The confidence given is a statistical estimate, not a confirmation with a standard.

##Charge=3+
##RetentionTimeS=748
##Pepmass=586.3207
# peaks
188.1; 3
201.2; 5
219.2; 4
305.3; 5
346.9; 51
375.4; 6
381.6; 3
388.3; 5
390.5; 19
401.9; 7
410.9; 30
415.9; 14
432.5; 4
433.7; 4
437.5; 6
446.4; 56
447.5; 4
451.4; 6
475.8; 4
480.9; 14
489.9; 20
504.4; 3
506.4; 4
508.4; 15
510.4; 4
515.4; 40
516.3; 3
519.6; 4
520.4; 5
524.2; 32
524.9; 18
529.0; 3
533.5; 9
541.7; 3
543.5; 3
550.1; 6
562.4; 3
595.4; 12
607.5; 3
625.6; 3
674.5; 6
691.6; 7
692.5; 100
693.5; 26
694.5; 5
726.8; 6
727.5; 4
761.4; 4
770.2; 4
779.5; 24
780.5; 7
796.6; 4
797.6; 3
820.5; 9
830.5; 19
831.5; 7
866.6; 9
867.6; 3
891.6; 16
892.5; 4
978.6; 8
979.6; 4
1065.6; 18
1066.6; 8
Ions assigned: y4++ = 346.9, b3+ = 388.3, y5++ = 390.5, b4++ = 410.9, b5++ = 446.4, y1+ = 451.4, b6-H2O++ = 480.9, b6++ = 489.9, y2+ = 508.4, b7-H2O++ = 524.2, b7++ = 533.5, y3+ = 595.4, y4-H2O+ = 674.5, y4+ = 692.5, y4+ 13C = 693.5, y5+ = 779.5, y5+ 13C = 780.5, b4+ = 820.5, y6+ = 866.6, y6+ 13C = 867.6, b5+ = 891.6, b5+ 13C = 892.5, b6+ = 978.6, b6+ 13C = 979.6, b7+ = 1065.6, b7+ 13C = 1066.6
Candidate sequences:
1. [+42.0106]-SEEK[+304.2054]ASSPSGK[+304.2054]: 99%
Calculated mass: 1755.9464 Da
Intensity explained: 68%
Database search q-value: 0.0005
Protein match: Threonine--tRNA ligase 1, cytoplasmic (Tars1, Q5XHY5)
Precursor neutral mass: 1755.940 Da
Residues the ladder does not order: S1-E3

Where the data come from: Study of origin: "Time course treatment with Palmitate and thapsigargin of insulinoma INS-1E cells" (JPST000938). Species of origin: Rattus rattus. Conditions of this sample: material: INS-1E insulinoma cells; strain: INS-1E. Protease: trypsin. Instrument: LTQ Orbitrap Velos; fragmentation: CID. Expect fragment mass errors of up to 0.5 m/z.